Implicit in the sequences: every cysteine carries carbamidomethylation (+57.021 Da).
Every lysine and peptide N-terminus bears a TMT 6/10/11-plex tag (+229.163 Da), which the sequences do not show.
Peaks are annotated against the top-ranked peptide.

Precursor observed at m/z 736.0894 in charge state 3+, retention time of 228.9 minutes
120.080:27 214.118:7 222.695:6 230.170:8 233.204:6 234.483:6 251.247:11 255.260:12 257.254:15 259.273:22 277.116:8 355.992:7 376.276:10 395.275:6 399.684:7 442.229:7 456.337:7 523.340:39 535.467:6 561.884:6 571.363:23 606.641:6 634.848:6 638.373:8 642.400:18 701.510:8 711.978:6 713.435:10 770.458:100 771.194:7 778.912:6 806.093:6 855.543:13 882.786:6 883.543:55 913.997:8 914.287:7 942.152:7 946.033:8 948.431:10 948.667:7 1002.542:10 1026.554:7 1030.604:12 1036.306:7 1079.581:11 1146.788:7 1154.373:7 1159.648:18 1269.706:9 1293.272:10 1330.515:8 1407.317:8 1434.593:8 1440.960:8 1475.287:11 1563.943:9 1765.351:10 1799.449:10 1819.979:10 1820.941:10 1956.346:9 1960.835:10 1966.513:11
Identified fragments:
y1 +K 376.276
y2 +F 523.340
y3 +D 638.373
b2 +LL 456.337
b3 +D 571.363
b4 +A 642.400
b5 +A 713.435
b6 +G 770.458
b7 +L 883.543
b8 +F 1030.604
b9 +E 1159.648
a7 855.543
internal VN 214.118
internal FE 277.116
internal EVNV 442.229
imm. F 120.080
tag ion 230.170
Plausible peptides:
1. LLDAAGLFEVNVPDFK: 99%
Calculated monoisotopic mass: 2205.2451 Da
Precursor mass error: +0.6 ppm
Intensity explained: 48%
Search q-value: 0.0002
Measured neutral mass: 2205.246 Da
Residues the ladder does not order: L1-L2, V10-P13

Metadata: Species sampled: Mytilus galloprovincialis. The sample: run type: fraction series; material: gills; mixed conditions: control, solvent control (acetone) and TDCPP 10 µg/L at 7 and 28 days; extract: high pH reversed-phase peptide fraction; fraction: fraction 7. The proteins underwent trypsin digestion. Instrument of acquisition: LTQ Orbitrap Elite.